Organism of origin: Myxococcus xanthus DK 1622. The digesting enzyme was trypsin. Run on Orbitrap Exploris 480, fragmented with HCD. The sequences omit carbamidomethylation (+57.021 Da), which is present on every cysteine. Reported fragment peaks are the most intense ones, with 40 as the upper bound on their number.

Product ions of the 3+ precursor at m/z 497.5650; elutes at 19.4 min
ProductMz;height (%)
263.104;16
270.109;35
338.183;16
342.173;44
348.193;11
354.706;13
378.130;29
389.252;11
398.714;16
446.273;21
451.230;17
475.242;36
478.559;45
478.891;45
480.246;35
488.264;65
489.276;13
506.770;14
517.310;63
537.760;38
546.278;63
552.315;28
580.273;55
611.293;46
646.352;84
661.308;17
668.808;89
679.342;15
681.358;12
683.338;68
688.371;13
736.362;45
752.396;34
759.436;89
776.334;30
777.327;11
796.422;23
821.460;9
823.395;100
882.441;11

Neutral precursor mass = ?
The expression (m/z − 1.00728) × 3 evaluates to 1489.673 Da.

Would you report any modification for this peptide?
No, nothing to report.

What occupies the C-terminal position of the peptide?
R, that is, arginine.

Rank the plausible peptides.
- GPDFDYLHAHYR	99%

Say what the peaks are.
270.109 [b3], 338.183 [y2], 342.173 [y5++], 378.130 [int DFD], 398.714 [y6++], 475.242 [y3], 478.559 [y11+++], 478.891 [y11+++ 13C], 480.246 [y7++], 537.760 [y8++], 546.278 [y4], 611.293 [y9++], 668.808 [y10++], 683.338 [y5], 796.422 [y6]